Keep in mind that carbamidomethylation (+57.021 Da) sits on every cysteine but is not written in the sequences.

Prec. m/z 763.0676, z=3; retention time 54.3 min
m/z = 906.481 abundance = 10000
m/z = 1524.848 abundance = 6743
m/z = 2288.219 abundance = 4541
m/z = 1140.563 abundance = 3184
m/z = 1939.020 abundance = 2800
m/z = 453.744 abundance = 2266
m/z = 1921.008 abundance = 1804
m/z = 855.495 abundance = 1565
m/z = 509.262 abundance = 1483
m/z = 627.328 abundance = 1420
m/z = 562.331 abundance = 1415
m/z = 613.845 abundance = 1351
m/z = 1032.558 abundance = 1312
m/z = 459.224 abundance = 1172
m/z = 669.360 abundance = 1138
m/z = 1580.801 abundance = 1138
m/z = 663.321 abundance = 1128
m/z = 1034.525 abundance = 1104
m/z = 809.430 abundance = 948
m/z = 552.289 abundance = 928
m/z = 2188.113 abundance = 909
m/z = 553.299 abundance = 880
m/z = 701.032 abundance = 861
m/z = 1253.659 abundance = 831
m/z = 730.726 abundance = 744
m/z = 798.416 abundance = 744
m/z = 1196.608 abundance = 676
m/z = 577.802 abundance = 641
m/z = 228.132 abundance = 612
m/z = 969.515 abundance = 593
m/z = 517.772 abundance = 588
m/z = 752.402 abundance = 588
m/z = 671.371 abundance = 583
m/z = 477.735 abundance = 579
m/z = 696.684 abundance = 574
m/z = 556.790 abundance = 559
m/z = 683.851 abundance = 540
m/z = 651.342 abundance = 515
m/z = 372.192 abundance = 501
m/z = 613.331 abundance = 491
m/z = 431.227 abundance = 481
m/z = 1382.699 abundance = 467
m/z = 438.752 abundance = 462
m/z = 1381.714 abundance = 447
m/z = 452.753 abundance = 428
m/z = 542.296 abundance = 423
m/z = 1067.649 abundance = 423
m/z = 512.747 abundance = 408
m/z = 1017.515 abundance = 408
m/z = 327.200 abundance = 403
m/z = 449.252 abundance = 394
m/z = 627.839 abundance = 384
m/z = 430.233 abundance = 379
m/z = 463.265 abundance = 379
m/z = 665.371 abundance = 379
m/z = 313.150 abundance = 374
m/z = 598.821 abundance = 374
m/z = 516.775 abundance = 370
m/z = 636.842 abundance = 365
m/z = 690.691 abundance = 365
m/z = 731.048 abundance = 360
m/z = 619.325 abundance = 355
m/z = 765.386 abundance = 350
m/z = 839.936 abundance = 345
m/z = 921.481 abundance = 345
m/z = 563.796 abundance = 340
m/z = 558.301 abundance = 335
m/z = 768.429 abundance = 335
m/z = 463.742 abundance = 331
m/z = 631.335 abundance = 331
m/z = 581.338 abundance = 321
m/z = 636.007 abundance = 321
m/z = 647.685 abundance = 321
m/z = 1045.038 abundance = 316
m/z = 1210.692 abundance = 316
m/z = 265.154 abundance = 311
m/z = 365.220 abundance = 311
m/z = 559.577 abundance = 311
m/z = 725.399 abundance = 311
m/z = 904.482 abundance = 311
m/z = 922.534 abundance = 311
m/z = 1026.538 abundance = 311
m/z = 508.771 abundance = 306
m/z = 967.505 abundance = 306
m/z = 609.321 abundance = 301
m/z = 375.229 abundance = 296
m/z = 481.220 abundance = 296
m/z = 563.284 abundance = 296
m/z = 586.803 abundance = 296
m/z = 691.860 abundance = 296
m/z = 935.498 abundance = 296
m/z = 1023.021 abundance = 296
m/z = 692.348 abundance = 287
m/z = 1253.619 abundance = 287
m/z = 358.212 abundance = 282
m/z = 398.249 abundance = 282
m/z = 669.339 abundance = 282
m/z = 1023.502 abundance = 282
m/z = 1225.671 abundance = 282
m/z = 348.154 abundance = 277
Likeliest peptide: VSYPITHIDNIQPGSIGHNPK
How sure: confident, 99%
Alternative assignments: n/a
Mods: none; Molecular formula: C102H159N29O31; Calculated mass: 2286.1757 Da; Intensity explained: 41%; Protein: Phosphoenolpyruvate carboxykinase (ATP) (pckA, A5FK68); Residues: 325-345; Measured neutral mass: 2286.181 Da; Stretches of unproven order: P4-H7, I8-D9, G17-H18, N19-K21
Identified fragments: 348.15 [SYP internal], 358.21 [y3], 449.25 [PITH internal], 453.74 [y9++], 508.77 [y10-H2O++], 509.26 [y10-NH3++], 517.77 [y10++], 542.30 [b5-H2O], 552.29 [y5], 562.33 [PITHI internal], 627.33 [b11++], 631.34 [y12++], 665.37 [y6], 701.03 [y19+++], 752.40 [y7], 798.42 [b7], 809.43 [y8], 906.48 [y9], 969.52 [y18++], 1017.52 [y10-NH3], 1026.54 [b9], 1034.53 [y10], 1140.56 [b10], 1253.66 [b11], 1381.71 [b12], 1921.01 [y18-NH3], 2188.11 [y20]

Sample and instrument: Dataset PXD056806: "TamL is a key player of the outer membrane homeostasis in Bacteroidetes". The biological material was derived from Flavobacterium johnsoniae. The sample: medium: CYE medium. The sample was digested using trypsin. The experiment used timsTOF Pro as its mass spectrometer.